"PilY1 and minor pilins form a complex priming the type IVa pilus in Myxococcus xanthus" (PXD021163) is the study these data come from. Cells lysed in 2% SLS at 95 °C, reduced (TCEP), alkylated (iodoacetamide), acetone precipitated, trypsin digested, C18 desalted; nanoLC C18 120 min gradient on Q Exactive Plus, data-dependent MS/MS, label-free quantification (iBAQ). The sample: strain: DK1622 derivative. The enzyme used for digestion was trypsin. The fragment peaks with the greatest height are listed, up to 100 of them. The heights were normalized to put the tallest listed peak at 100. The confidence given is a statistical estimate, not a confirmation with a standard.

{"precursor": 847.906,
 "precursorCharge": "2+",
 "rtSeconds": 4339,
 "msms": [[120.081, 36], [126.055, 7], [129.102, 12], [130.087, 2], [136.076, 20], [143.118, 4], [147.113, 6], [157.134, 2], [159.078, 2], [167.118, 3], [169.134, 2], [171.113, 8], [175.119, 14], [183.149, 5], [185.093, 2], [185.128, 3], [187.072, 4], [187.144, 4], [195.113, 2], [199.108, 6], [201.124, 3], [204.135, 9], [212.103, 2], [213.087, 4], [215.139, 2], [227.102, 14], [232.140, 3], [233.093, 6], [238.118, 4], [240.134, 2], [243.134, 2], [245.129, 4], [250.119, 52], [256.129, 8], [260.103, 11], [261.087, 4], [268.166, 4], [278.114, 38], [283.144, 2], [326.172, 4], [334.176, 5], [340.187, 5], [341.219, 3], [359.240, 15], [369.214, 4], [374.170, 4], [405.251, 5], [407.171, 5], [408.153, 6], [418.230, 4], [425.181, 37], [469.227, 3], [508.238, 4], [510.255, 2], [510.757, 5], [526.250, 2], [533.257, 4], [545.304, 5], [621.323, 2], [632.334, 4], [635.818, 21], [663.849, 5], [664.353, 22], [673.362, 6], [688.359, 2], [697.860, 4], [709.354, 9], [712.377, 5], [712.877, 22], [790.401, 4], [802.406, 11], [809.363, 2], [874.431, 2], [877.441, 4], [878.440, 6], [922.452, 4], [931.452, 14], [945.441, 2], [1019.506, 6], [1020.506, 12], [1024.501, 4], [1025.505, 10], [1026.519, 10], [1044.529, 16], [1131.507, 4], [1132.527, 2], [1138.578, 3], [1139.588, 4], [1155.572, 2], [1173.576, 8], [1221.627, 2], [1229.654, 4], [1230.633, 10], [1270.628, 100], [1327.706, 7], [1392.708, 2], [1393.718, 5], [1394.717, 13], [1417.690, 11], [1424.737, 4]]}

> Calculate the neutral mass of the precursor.
The neutral mass is 1693.797 Da, from (m/z − 1.00728) × 2.

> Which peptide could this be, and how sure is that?
NYFPELEEQADALR (99%)

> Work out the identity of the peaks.
120.081 is Imm-F | 136.076 is Imm-Y | 157.134 is int AL-CO | 175.119 is y1 | 185.128 is int AL | 199.108 is int PE-CO | 215.139 is int EL-CO | 227.102 is int PE | 243.134 is int EL | 245.129 is int FP | 250.119 is a2 | 260.103 is b2-H2O | 261.087 is b2-NH3 | 278.114 is b2 | 340.187 is int PEL | 359.240 is y3 | 374.170 is int FPE | 407.171 is b3-H2O | 408.153 is b3-NH3 | 425.181 is b3 | 469.227 is int PELE | 545.304 is y5 | 635.818 is y11^2+ | 673.362 is y6 | 709.354 is y12^2+ | 802.406 is y7 | 931.452 is y8 | 1026.519 is y9-H2O | 1044.529 is y9 | 1155.572 is y10-H2O | 1173.576 is y10 | 1270.628 is y11 | 1417.690 is y12
Another precursor seems to contribute: DAIPSAIFSGTSEIQR [z=2] - 187.072 is b2 | 632.334 is y5 | 790.401 is y7 | 877.441 is y8 | 1024.501 is y9 | 1392.708 is y13